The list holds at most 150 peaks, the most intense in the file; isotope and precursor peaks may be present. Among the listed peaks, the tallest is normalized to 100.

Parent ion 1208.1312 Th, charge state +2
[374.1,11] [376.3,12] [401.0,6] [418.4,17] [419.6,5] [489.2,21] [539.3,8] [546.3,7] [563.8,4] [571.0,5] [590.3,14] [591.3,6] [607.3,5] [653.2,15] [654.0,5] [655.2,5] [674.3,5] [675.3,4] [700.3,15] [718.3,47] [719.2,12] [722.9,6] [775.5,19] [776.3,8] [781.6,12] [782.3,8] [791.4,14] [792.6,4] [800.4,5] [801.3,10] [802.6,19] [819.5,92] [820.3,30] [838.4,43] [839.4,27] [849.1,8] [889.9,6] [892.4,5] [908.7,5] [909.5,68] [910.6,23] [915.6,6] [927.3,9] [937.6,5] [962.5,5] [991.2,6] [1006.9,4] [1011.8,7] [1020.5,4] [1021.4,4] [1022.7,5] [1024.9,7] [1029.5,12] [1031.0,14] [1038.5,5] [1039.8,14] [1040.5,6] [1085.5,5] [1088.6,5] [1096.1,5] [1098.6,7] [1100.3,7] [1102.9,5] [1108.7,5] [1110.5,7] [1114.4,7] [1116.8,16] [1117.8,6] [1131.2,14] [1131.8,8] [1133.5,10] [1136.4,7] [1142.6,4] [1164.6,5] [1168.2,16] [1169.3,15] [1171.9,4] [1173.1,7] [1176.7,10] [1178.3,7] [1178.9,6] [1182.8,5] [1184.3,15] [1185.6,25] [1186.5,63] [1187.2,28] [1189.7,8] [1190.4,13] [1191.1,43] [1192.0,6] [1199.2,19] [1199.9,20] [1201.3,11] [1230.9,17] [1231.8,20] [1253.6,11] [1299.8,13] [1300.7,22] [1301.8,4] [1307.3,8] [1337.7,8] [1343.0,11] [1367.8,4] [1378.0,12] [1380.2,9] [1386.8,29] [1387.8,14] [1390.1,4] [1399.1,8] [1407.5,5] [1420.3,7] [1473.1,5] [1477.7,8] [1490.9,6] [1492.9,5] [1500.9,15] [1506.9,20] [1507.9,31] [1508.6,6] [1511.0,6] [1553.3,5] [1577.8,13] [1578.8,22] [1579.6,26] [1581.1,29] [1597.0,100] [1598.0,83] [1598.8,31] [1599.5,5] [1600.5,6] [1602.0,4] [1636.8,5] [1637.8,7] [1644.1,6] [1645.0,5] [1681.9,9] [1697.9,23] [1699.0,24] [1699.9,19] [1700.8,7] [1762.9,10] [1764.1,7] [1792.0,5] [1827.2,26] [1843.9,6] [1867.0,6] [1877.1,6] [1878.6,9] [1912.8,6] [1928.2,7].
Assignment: (tmt)-STATQTPLSNFEAGQNYK(tmt)
Conf.: 99%
Modified residues: a TMT 6/10/11-plex tag on the N-terminus and a TMT 6/10/11-plex tag on K18; Formula: C100[13C]8H169N25[15N]2O35; Calculated mass: 2414.2483 Da; Mass error: -0.2 ppm; Share of listed intensity explained: 49%; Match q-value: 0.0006; Protein match: isoleucine--tRNA ligase (PAPYR_809, A0ABQ8UWE3); Species: Paratrimastix pyriformis; Precursor neutral mass: 2414.248 Da; Cleavage: one end was not made by the enzyme; Residues whose order the peaks leave open: S1-T2, P7-L8
Peak annotations:
- 376.3: y1
- 539.3: y2
- 653.2: y3
- 781.6: y4
- 838.4: y5
- 909.5: y6
- 1038.5: y7
- 1185.6: y8
- 1299.8: y9
- 1386.8: y10
- 1597.0: y12
- 1697.9: y13
- 418.4: b2
- 489.2: b3
- 590.3: b4
- 718.3: b5
- 819.5: b6
- 1029.5: b8
- 1116.8: b9
- 1506.9: b12
- 1577.8: b13
- 1762.9: b15
- 1877.1: b16
- 1020.5: y7-H2O
- 1578.8: y12-H2O
- 700.3: b5-H2O
- 801.3: b6-H2O
- 802.6: b6-NH3
- 1098.6: b9-H2O
- 791.4: a6
- 1199.2: prec-H2O²⁺
- 1199.9: prec-NH3²⁺
- 591.3: b4 13C
- 654.0: y3 13C
- 719.2: b5 13C
- 820.3: b6 13C
- 839.4: y5 13C
- 910.6: y6 13C
- 1117.8: b9 13C
- 1387.8: y10 13C
- 1598.0: y12 13C
- 1699.0: y13 13C
- 1764.1: b15 13C

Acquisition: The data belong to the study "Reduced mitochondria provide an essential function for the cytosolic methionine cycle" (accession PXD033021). In terms of species, the sample is from Paratrimastix pyriformis. Experimental condition: material: cells; tmt channels: differential centrifugation subcellular fractions (LOPIT). Digestion was done with trypsin. How were the spectra acquired? On Orbitrap Fusion, using CID. Expect fragment mass errors of up to 0.5 m/z.